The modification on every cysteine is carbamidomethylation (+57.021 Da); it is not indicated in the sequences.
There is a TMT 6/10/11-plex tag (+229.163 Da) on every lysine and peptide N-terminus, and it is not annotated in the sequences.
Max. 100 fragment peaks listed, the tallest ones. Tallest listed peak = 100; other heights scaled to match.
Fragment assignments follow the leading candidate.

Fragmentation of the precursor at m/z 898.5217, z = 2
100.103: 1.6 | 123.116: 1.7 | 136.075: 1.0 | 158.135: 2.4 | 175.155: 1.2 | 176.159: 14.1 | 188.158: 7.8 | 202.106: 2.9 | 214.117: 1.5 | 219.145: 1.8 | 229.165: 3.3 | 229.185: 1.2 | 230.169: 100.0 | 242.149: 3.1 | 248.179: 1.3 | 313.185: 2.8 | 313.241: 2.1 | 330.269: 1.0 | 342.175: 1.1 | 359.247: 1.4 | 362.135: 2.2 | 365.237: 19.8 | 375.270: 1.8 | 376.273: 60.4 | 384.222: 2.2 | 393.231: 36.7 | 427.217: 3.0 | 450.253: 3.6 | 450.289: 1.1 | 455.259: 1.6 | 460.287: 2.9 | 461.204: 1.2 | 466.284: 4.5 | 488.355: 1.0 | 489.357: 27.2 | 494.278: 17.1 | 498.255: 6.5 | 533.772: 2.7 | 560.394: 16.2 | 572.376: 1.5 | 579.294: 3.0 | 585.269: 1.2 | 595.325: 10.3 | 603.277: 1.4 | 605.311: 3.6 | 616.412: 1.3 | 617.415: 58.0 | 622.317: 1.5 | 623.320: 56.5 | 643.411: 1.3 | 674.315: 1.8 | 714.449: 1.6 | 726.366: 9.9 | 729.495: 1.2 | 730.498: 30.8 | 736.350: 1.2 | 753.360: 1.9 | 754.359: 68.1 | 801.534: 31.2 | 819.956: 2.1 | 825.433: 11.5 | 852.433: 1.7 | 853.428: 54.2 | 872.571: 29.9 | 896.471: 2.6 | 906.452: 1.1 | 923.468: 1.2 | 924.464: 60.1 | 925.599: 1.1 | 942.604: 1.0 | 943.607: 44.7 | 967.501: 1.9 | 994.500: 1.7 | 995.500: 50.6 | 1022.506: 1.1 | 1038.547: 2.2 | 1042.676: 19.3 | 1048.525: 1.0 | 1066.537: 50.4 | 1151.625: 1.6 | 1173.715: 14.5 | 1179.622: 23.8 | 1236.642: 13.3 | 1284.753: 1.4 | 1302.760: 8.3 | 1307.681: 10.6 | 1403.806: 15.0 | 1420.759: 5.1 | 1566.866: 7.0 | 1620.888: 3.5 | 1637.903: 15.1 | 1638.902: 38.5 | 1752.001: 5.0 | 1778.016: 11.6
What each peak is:
376.273: y1
489.357: y2
560.394: y3
617.415: y4
730.498: y5
801.534: y6
872.571: y7
943.607: y8
1042.676: y9
1173.715: y10
1302.760: y11
1403.806: y12
393.231: b1
494.278: b2
623.320: b3
754.359: b4
853.428: b5
924.464: b6
995.500: b7
1066.537: b8
1179.622: b9
1236.642: b10
1307.681: b11
1420.759: b12
359.247: y1-NH3
1284.753: y11-H2O
605.311: b3-H2O
736.350: b4-H2O
906.452: b6-H2O
1048.525: b8-H2O
365.237: a1
466.284: a2
595.325: a3
726.366: a4
825.433: a5
896.471: a6
967.501: a7
1038.547: a8
1151.625: a9
214.117: int(AAA)
242.149: int(VAA)
313.185: int(VAAA)
362.135: int(TEM)
461.204: int(TEMV)
136.075: immonium Y
230.169: intact tag
Top candidate: YTEMVAAAIGALK
Certainty: 99%
Not ruled out: -
Error: -1.7 ppm | Cleavages seen: 12 of 12 | Order not fixed by the main ion series: none

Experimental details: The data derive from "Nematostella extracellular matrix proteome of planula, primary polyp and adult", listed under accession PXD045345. The specimen is from Nematostella vectensis. Sample details: material: decellularized mesoglea (extracellular matrix). The digest was prepared with trypsin. Spectra from Q Exactive.